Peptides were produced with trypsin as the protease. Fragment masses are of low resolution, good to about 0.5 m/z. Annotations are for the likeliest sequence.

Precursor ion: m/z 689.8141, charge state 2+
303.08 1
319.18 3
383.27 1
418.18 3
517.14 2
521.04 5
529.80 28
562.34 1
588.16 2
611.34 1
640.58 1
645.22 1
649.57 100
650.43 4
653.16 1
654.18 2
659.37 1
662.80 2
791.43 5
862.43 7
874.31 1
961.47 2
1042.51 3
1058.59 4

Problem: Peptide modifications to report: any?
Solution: Yes, this peptide has formylation on the N-terminus.

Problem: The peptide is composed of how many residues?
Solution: Length: 13 residues.

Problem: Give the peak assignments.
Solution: 529.80 = y11++ | 862.43 = y9+ | 791.43 = y8+ | 521.04 = y11-H2O++ | 1058.59 = y11+ | 319.18 = y3+ | 1042.51 = b10-H2O+ | 517.14 = b4+

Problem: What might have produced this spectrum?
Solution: (+27.99)-EYPVADNGSVSGR
Assignment confidence: 0.85

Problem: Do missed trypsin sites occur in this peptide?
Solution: Zero.

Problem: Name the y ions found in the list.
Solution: y3, y8, y9 and y11.

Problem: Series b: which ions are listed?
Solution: b4.

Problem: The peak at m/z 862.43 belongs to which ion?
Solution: The peak at m/z 862.43 is y9+: the last 9 residues (ADNGSVSGR), charge 1+.